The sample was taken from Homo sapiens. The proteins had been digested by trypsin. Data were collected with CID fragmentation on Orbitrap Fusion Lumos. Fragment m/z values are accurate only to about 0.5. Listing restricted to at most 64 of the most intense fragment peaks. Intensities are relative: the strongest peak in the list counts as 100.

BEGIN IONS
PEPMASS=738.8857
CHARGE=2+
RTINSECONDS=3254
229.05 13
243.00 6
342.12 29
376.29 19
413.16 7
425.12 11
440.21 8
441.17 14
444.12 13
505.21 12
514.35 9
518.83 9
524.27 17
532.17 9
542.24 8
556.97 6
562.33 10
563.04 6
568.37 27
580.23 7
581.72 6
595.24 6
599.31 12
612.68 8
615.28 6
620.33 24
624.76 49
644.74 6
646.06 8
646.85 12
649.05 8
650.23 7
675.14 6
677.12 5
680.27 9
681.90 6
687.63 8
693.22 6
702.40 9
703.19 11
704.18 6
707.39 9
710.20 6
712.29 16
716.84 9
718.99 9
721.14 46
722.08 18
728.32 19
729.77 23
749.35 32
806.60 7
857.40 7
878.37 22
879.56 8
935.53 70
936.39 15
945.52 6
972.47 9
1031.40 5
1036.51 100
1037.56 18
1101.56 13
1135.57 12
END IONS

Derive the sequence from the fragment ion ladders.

Precursor m/z 738.8857 at 2+ works out to 1475.757 Da neutral mass.

y ladder, starting at 19.018 for water plus a proton, read from the C-terminus:
y1 376.29: +357.27 = K(+229.16)
y2 505.21: +128.92 = E
y3 620.33: +115.12 = D
y4 749.35: +129.02 = E
y5 878.37: +129.02 = E
y6 935.53: +57.16 = G
y7 1036.51: +100.98 = T
y8 1135.57: +99.06 = V
The gap from the last y ion to the whole peptide (MH+) is 341.19, which corresponds to an open gap

Beginning at a proton (1.007), read the b ions from the N-terminus:
b2 229.05: +228.04 = tentatively D + L/I, or E + V, or M + P, or N + N, order unknown
b3 342.12: +113.07 = L/I
b4 441.17: +99.05 = V
b5 542.24: +101.07 = T
b6 599.31: +57.07 = G
b7 728.32: +129.01 = E
b8 857.40: +129.08 = E
b9 972.47: +115.07 = D
b10 1101.56: +129.09 = E
Remainder from the last b ion to MH+ minus water: 357.19 = K(+229.16)

Result: {228.04}LVTGEEDEK[TMT6plex], incomplete where a mass is shown. Mass does not tell L from I, so L stands for either.

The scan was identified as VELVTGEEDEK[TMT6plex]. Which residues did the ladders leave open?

VE weighs 228.111, for the gap of 228.04.
Its calculated mass is 1475.756 Da, and the precursor gives 1475.757.

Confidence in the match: confident, 99%
Fragment annotation:
- 229.05: b2
- 342.12: b3
- 376.29: y1
- 413.16: a4
- 441.17: b4
- 505.21: y2
- 518.83: y7++
- 524.27: b5-H2O
- 542.24: b5
- 568.37: y8++
- 599.31: b6
- 620.33: y3
- 624.76: y9++
- 710.20: b7-H2O
- 728.32: b7
- 729.77: precursor-H2O++
- 749.35: y4
- 857.40: b8
- 878.37: y5
- 879.56: y5 M+1
- 935.53: y6
- 936.39: y6 M+1
- 972.47: b9
- 1036.51: y7
- 1037.56: y7 M+1
- 1101.56: b10
- 1135.57: y8